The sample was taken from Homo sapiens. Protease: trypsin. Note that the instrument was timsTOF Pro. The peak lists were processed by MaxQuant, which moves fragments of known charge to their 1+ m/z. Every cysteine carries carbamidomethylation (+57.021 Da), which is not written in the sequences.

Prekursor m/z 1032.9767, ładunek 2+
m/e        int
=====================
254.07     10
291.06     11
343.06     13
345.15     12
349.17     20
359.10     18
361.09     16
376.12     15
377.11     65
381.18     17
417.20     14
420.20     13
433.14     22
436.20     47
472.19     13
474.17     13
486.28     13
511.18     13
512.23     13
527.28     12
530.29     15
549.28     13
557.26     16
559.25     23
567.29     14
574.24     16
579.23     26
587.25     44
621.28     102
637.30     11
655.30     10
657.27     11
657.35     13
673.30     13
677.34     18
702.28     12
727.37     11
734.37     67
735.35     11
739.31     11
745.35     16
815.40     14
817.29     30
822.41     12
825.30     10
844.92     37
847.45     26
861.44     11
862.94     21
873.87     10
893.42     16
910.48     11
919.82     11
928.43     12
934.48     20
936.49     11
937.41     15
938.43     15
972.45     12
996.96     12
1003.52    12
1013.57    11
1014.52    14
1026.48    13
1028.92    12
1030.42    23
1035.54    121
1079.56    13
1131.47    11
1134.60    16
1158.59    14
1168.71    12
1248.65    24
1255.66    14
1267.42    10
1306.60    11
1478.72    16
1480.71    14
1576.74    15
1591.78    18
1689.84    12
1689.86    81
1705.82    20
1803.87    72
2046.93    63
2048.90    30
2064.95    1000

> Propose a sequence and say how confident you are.
* NM[Oxidation]DPLN[Deamidated]DNVTSLLNASSDK (prob. 0.98)

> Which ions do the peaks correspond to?
y3 (349.17); y4 (436.20); y6 (621.28); y7 (734.37); y8 (847.45); y9 (934.48); y10 (1035.54); y11 (1134.60); y12 (1248.65); y14 (1478.72); y15 (1591.78); y16++ (844.92); y17 (1803.87); b3 (377.11); b4 (474.17); b5 (587.25); b6 (702.28); b7 (817.29); b9 (1030.42); b10 (1131.47); y17-H2O++ (893.42); b3-H2O (359.10); prec (2064.95)

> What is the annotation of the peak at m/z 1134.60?
The ion observed at m/z 1134.60 is y11. It represents the last 11 residues (VTSLLNASSDK), charge 1+.